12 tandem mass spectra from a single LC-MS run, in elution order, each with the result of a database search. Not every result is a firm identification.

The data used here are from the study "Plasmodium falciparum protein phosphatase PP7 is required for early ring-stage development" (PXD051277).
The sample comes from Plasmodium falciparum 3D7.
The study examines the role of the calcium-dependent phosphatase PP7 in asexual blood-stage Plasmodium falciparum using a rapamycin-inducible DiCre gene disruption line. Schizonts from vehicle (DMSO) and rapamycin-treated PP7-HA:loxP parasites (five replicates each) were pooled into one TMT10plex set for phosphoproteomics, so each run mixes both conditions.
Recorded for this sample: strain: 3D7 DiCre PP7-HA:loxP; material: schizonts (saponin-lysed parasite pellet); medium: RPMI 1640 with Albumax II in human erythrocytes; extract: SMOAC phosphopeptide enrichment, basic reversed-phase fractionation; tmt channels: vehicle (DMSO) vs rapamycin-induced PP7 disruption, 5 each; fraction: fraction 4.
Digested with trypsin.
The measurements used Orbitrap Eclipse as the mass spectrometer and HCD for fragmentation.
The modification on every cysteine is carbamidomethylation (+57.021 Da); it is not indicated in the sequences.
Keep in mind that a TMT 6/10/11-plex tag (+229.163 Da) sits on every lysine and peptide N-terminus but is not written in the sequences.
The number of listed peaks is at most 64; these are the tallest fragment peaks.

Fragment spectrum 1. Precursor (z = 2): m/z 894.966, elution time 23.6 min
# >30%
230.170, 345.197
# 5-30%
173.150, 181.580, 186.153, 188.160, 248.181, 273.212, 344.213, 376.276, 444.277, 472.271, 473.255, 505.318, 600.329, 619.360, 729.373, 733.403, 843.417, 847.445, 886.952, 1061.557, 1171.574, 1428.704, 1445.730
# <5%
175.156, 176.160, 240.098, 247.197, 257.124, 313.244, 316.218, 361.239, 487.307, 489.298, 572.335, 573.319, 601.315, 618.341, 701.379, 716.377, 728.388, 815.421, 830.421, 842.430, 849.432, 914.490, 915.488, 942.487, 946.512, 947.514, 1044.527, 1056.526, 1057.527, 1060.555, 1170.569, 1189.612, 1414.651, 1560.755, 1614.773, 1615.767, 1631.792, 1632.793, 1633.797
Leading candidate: NQQQ(deam)NVNNNEK
ID confidence: possible
Competing matches: NQQQN(deam)VNNNEK, unlikely; NQQ(deam)QNVNNNEK, unlikely; NQ(deam)QQNVNNNEK, unlikely
These differ only in where the modification sits.
Peak assignments for the first candidate: tag ion (230.170) | y1 (376.276) | b5 (843.417) | b1 (344.213) | y3 (619.360) | y5 (847.445) | b2 (472.271) | y2 (505.318) | y4 (733.403) | b3 (600.329) | b4 (729.373) | y10-17 (1428.704) | a2 (444.277) | y10 (1445.730) | a1 (316.218) | b6 (942.487) | a3 (572.335) | a4 (701.379) | b7 13C (1057.527) | a6 13C (915.488) | b7 (1056.526) | a5 (815.421) | a6 (914.490) | y7 (1060.555) | y2-18 (487.307) | y6 13C (947.514) | y5-17 (830.421) | y4-17 (716.377) | y6 (946.512) | b8 (1170.569)

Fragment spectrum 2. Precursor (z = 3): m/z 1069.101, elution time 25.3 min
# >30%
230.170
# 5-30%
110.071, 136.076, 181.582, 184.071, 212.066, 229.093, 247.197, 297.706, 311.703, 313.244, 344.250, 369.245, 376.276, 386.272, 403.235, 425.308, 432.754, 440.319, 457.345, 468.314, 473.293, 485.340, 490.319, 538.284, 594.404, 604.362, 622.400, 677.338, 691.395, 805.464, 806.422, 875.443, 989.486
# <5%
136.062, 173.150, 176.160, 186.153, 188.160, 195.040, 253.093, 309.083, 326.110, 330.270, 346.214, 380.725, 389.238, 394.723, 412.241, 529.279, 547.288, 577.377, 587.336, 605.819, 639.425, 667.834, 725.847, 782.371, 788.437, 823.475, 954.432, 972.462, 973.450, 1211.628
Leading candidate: RVHS(ph)NSSNY(ph)NNNNNNNS(ph)DSNNK
ID confidence: possible
Competing matches: RVHSNSS(ph)NY(ph)NNNNNNNS(ph)DSNNK, unlikely; RVHSNS(ph)SNY(ph)NNNNNNNS(ph)DSNNK, unlikely; RVHS(ph)NS(ph)SNYNNNNNNNS(ph)DSNNK, unlikely
These differ only in where the modification sits.
Peak assignments for the first candidate: tag ion (230.170) | y1 (376.276) | b1 (386.272) | y4 (691.395) | y2 (490.319) | b3 (622.400) | y3 (604.362) | y6-98 (875.443) | a3 (594.404) | b2-17 (468.314) | a2 (457.345) | int. NN (229.093) | b5-98 (805.464) | Y immonium (136.076) | H immonium (110.071) | b2 (485.340) | y7-98 (989.486) | y2-17 (473.293) | y5 (806.422) | b5-98^2 (403.235) | b3^2 (311.703) | y3-17 (587.336) | b8-98^2 (547.288) | b6-18 (972.462) | b4-98^2 (346.214) | b6-17 (973.450)

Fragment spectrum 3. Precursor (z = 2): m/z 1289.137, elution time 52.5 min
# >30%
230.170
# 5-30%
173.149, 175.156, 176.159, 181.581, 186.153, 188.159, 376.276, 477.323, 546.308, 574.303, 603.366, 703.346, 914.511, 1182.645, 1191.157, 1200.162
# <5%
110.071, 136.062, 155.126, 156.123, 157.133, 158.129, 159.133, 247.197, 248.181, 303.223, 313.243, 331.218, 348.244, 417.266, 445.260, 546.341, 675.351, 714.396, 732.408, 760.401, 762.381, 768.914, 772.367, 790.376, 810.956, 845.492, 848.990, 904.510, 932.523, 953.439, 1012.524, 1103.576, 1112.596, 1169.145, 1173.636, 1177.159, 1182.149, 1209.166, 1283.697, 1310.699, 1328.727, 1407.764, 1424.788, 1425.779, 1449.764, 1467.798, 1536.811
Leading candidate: TNEESYKRS(ph)IEGS(ph)TK isolated at M+1
ID confidence: probable
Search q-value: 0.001 | Order taken from the database: R8-S13
Peak assignments: tag ion (230.170) | y1 (376.276) | b4 (703.346) | y4-98 (603.366) | b3 (574.303) | a3 (546.308) | y2 (477.323) | b1 (331.218) | b7 (1310.699) | a4 (675.351) | a1 (303.223) | b2 (445.260) | b5 (790.376) | y6-98 (845.492) | b6 (953.439) | b8-17 (1449.764) | y5-98 (732.408) | a5 (762.381) | y3-98 (546.341) | b5-18 (772.367) | a2 (417.266)

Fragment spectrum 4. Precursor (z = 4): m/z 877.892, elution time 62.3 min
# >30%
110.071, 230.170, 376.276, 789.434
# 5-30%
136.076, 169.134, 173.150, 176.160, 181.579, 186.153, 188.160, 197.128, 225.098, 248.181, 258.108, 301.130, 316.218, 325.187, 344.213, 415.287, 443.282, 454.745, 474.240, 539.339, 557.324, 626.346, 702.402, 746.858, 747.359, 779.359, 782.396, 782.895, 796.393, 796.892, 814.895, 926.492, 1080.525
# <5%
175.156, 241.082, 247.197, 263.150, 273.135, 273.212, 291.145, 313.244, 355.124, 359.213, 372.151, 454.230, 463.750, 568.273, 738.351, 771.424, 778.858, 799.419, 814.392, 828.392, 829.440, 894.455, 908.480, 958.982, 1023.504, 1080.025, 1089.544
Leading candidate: NVNS(ph)S(ph)SNNREM(ox)NVPVQENYHSYYK isolated at M+1
ID confidence: unlikely
Competing matches: NVNS(ph)SS(ph)NNREM(ox)NVPVQENYHSYYK isolated at M+1, unlikely; NVNSS(ph)S(ph)NNREM(ox)NVPVQENYHSYYK isolated at M+1, unlikely
These differ only in where the modification sits.
Peak assignments for the first candidate: tag ion (230.170) | H immonium (110.071) | y4 (789.434) | y1 (376.276) | y2 (539.339) | b1 (344.213) | y3 (702.402) | Y immonium (136.076) | b3 (557.324) | y5 (926.492) | b2 (443.282) | a2 (415.287) | int. PVQ (325.187) | int. VP-28 (169.134) | int. HS (225.098) | a1 (316.218) | int. YH (301.130) | int. VP (197.128) | int. QE (258.108) | b4-98 (626.346) | y5-18^2 (454.745) | int. YH-28 (273.135) | y5^2 (463.750) | int. PVQE (454.230) | int. QEN (372.151) | y4-18 (771.424) | int. PVQEN (568.273) | y5-18 (908.480)

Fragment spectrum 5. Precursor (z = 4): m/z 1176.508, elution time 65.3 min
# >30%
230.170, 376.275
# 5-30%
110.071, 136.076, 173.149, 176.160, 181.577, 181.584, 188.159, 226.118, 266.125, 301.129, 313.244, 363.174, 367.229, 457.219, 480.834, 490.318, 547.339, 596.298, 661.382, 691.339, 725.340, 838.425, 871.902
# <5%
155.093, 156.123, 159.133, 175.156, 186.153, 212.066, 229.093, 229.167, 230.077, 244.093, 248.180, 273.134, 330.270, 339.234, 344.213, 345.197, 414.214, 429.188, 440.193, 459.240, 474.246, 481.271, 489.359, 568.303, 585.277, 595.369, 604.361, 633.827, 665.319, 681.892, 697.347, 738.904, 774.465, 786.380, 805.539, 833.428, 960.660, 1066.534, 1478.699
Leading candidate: HNDS(ph)KEDDM(ox)YDPQYENDDDDDDDGDNDLNKK isolated at M+1
ID confidence: probable
Order taken from the database: S4-D22, D23-D25, N26-D27, L28-K30
Peak assignments: tag ion (230.170) | y1 (376.275) | H immonium (110.071) | b3 (596.298) | b1 (367.229) | Y immonium (136.076) | b8-98^2 (691.339) | y4^2 (480.834) | a1 (339.234) | b7-98^2 (633.827) | b2 (481.271) | a3 (568.303) | y6^2 (595.369) | y9^2 (738.904) | y4 (960.660) | b4-98 (665.319)

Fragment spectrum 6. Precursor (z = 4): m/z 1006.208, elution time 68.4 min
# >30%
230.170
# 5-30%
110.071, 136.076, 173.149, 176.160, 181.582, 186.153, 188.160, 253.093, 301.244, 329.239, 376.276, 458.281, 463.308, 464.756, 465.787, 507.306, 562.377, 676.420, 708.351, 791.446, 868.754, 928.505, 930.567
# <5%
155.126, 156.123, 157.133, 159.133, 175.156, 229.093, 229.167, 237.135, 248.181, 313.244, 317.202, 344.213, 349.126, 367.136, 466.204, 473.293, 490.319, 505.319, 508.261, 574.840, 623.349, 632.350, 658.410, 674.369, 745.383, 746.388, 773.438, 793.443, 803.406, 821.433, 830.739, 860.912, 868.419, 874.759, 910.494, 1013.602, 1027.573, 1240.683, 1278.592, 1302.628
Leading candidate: VEKDT(ph)YS(ph)EDDDNNKS(ph)NNVVHDNVSK
ID confidence: likely
Competing matches: VEKDT(ph)Y(ph)S(ph)EDDDNNKSNNVVHDNVSK, unlikely; VEKDT(ph)Y(ph)SEDDDNNKS(ph)NNVVHDNVSK, unlikely; VEKDTY(ph)S(ph)EDDDNNKS(ph)NNVVHDNVSK, unlikely
These differ only in where the modification sits.
Peak assignments for the first candidate: tag ion (230.170) | H immonium (110.071) | y1 (376.276) | y2 (463.308) | y4 (676.420) | y5 (791.446) | b4^2 (465.787) | y6 (928.505) | b5-98^2 (507.306) | int. HD (253.093) | a1 (301.244) | b1 (329.239) | b2 (458.281) | y3 (562.377) | Y immonium (136.076) | b4 (930.567) | y6^2 (464.756) | y7 (1027.573) | int. HDN (367.136) | y5-18 (773.438) | b5-98 (1013.602) | int. VHDN (466.204) | int. NN (229.093) | y4-18 (658.410) | y6-18 (910.494) | int. KD (473.293) | int. VH (237.135) | y9 (1240.683)

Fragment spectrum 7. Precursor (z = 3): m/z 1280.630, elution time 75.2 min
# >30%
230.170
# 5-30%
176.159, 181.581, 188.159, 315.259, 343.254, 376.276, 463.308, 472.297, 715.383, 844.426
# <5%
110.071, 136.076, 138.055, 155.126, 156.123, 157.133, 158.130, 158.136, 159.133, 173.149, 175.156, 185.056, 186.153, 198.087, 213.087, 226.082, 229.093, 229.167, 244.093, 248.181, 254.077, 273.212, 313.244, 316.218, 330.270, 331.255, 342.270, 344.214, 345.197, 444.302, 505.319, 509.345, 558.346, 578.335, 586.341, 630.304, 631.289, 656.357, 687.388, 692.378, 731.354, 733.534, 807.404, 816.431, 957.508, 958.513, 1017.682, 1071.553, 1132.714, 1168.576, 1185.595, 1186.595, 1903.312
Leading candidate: IENEELNNVESDKYKS(ph)ENEDNDSK isolated at M+1
ID confidence: unlikely
Competing matches: IENEELNNVESDKY(ph)KSENEDNDSK isolated at M+1, unlikely; IENEELNNVES(ph)DKYKSENEDNDSK isolated at M+1, unlikely
These differ only in where the modification sits.
Peak assignments for the first candidate: tag ion (230.170) | y2 (463.308) | y1 (376.276) | a1 (315.259) | b5 (844.426) | b1 (343.254) | b2 (472.297) | b4 (715.383) | y4 (692.378) | b3 (586.341) | a4 (687.388) | a5 (816.431) | b8 13C (1186.595) | b7 (1071.553) | Y immonium (136.076) | b6 13C (958.513) | b6 (957.508) | b8 (1185.595) | a2 (444.302) | y5 (807.404) | y3 (578.335) | a3 (558.346) | b8-17 (1168.576)

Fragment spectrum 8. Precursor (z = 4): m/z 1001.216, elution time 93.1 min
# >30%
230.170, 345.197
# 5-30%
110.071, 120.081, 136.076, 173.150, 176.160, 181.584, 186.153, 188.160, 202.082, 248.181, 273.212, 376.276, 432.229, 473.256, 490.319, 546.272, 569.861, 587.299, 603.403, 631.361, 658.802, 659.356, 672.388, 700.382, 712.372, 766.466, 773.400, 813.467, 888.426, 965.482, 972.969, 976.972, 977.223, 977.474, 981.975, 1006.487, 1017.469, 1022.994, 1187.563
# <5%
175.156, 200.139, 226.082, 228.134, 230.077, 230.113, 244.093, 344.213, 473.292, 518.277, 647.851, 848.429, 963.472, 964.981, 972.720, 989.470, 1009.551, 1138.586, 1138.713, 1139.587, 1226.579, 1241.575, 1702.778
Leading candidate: NS(ph)NIN(deam)DEFSETQLRDNVYEERENEYINK
ID confidence: unlikely
Competing matches: NS(ph)NINDEFSETQLRDN(deam)VYEERENEYINK, unlikely; NS(ph)N(deam)INDEFSETQLRDNVYEERENEYINK, unlikely; N(deam)S(ph)NINDEFSETQLRDNVYEERENEYINK, unlikely
Peak assignments for the first candidate: tag ion (230.170) | y1 (376.276) | y2 (490.319) | Y immonium (136.076) | y4 (766.466) | y3 (603.403) | y9^2 (712.372) | F immonium (120.081) | b1 (344.213) | y8^2 (647.851) | y6 (1009.551) | y2-17 (473.292) | y13^2 (964.981) | y7 13C (1139.587) | y7 (1138.586)

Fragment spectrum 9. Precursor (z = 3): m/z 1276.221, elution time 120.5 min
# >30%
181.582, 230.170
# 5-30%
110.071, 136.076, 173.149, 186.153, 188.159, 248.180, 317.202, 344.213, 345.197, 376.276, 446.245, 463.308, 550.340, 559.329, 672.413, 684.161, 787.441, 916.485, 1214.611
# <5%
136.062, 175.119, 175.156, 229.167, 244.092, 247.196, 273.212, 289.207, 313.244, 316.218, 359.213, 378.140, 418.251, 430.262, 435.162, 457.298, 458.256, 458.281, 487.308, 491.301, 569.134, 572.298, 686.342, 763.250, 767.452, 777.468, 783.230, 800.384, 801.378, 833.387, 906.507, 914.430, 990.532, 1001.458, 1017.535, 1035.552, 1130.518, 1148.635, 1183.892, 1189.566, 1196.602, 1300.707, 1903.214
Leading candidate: NNNNNNSFY(ph)NM(ox)RDDTELT(ph)DIEENISSK isolated at M+1
ID confidence: unlikely
Competing matches: NNNNNNSFYNM(ox)RDDT(ph)ELT(ph)DIEENISSK isolated at M+1, unlikely; NNNNNNSFY(ph)NM(ox)RDDT(ph)ELTDIEENISSK isolated at M+1, unlikely
These differ only in where the modification sits.
Peak assignments for the first candidate: tag ion (230.170) | y1 (376.276) | b1 (344.213) | y3 (550.340) | y2 (463.308) | Y immonium (136.076) | y5 (777.468) | b2 (458.256) | b4 (686.342) | b6 (914.430) | b7 (1001.458) | a1 (316.218) | b5 (800.384) | y7-18 (1017.535) | y7 (1035.552) | b3 (572.298) | y8 (1148.635) | a2 (430.262) | y6 (906.507) | b8-18 (1130.518)

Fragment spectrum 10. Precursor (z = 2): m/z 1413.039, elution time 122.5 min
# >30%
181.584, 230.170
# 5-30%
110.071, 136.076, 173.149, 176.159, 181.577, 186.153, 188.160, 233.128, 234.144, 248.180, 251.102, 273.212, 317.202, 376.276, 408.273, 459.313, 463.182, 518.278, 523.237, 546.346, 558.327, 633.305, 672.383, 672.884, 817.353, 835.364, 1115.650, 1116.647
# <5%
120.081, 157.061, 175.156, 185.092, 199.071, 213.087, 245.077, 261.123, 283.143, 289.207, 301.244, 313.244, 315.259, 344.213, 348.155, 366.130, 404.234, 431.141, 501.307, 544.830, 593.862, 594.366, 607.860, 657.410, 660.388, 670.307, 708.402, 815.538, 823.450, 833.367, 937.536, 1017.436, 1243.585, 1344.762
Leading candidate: SSNDSDAES(ph)FNSDLY(ph)NS(ph)M(ox)K
ID confidence: unlikely
Competing matches: SSNDSDAES(ph)FNS(ph)DLYNS(ph)M(ox)K, unlikely; SSNDSDAESFNS(ph)DLY(ph)NS(ph)M(ox)K, unlikely; SSNDSDAES(ph)FNS(ph)DLY(ph)NSM(ox)K, unlikely
These differ only in where the modification sits.
Peak assignments for the first candidate: tag ion (230.170) | y1 (376.276) | Y immonium (136.076) | b4 (633.305) | b6-18 (817.353) | b1 (317.202) | y2-64 (459.313) | b3 (518.278) | b6 (835.364) | a1 (289.207) | b2 (404.234) | F immonium (120.081) | b8-18 (1017.436)

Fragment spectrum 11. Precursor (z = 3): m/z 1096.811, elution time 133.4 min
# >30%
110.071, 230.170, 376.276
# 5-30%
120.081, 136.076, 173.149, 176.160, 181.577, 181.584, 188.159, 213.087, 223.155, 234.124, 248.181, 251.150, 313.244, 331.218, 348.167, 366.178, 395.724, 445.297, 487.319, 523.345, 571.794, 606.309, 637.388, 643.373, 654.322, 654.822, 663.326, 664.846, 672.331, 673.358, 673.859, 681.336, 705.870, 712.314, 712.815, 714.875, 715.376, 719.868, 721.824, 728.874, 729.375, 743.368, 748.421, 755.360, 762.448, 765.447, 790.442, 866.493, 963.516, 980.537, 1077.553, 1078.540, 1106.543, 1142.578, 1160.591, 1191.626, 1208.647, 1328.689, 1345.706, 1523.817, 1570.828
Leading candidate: TRS(ph)SFS(ph)S(ph)VDS(ph)NIIHIDNTQNFK
ID confidence: possible
Competing matches: TRSS(ph)FS(ph)S(ph)VDS(ph)NIIHIDNTQNFK, unlikely
These differ only in where the modification sits.
Peak assignments for the first candidate: tag ion (230.170) | H immonium (110.071) | y1 (376.276) | int. IH-28 (223.155) | y2 (523.345) | y3 (637.388) | int. IH (251.150) | y6 (980.537) | y8 (1208.647) | y5 (866.493) | b4-98 (643.373) | y4 (765.447) | y9 (1345.706) | y7-17 (1078.540) | b5-98 (790.442) | b2 (487.319) | int. HID (366.178) | y4-17 (748.421) | F immonium (120.081) | y8-17 (1191.626) | b5-98^2 (395.724) | b1 (331.218) | y9^2 (673.358) | y6-17 (963.516) | y9-17 (1328.689) | b3 (654.322) | y9-17^2 (664.846) | y7-18 (1077.553)

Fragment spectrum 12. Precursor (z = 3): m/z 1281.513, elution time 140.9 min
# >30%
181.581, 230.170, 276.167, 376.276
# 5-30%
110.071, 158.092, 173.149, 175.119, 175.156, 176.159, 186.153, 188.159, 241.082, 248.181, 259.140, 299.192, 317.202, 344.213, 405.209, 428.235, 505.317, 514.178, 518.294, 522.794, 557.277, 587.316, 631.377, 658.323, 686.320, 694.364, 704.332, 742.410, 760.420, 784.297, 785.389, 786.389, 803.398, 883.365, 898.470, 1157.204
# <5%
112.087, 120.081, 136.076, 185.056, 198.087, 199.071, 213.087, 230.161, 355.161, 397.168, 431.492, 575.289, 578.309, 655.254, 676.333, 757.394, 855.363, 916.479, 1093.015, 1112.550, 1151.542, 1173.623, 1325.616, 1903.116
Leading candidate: S(ph)EEEVIANDS(ph)S(ph)NTNVDS(ph)DVDEQRELLETR
ID confidence: possible
Competing matches: S(ph)EEEVIANDS(ph)SNT(ph)NVDS(ph)DVDEQRELLETR, unlikely; S(ph)EEEVIANDSS(ph)NT(ph)NVDS(ph)DVDEQRELLETR, unlikely
These differ only in where the modification sits.
Peak assignments for the first candidate: tag ion (230.170) | y2 (276.167) | y1 (175.119) | y13-98^2 (786.389) | b6-98 (898.470) | b5-98 (785.389) | b4-98 (686.320) | y11^2 (694.364) | y4 (518.294) | y9^2 (587.316) | y8^2 (522.794) | y5 (631.377) | b4 (784.297) | y1-17 (158.092) | b3-98 (557.277) | b5 (883.365) | y6 (760.420) | b2-98 (428.235) | y3 (405.209) | y6-18 (742.410) | y2-17 (259.140) | y9-18^2 (578.309) | R-17 immonium (112.087) | b1 (397.168) | y9 (1173.623) | b3 (655.254)